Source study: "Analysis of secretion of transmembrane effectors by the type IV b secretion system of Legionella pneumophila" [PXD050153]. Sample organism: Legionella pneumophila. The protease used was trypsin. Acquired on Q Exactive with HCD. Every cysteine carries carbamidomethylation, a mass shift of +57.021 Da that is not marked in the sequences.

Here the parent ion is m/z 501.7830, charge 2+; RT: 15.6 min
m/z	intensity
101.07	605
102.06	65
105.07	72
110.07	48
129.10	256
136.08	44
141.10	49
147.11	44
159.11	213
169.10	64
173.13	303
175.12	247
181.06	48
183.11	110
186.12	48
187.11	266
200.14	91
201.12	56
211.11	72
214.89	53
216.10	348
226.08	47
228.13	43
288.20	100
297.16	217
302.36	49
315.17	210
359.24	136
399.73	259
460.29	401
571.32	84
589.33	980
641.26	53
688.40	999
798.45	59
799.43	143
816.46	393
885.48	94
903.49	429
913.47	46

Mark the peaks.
{"101.07": "Q immonium", "102.06": "E immonium", "159.11": "a(2)+", "169.10": "b(2)-H2O+", "175.12": "y(1)+", "187.11": "b(2)+", "200.14": "internal QV-CO", "216.10": "internal SQ", "228.13": "internal QV", "288.20": "y(2)+", "297.16": "b(3)-H2O+", "315.17": "b(3)+", "359.24": "y(3)+", "399.73": "y(7)-H2O++", "460.29": "y(4)+", "571.32": "y(5)-H2O+", "589.33": "y(5)+", "688.40": "y(6)+", "798.45": "y(7)-H2O+", "799.43": "y(7)-NH3+", "816.46": "y(7)+", "885.48": "y(8)-H2O+", "903.49": "y(8)+"}

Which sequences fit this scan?
VSQVETAIR 99%

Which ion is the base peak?
m/z 688.40 = y(6)+; the last 6 residues (VETAIR), charge 1+.

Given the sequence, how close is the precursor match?
The m/z calculates to 501.7826, so the error is +0.9 ppm.

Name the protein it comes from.
RNA-binding transcriptional accessory protein (C3928_15015, A0A2S6EUB8), residues 20 to 28; the same sequence is also encoded elsewhere (other genes: 5).

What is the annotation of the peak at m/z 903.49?
Assignment for m/z 903.49: y(8)+, i.e. the last 8 residues (SQVETAIR), charge 1+.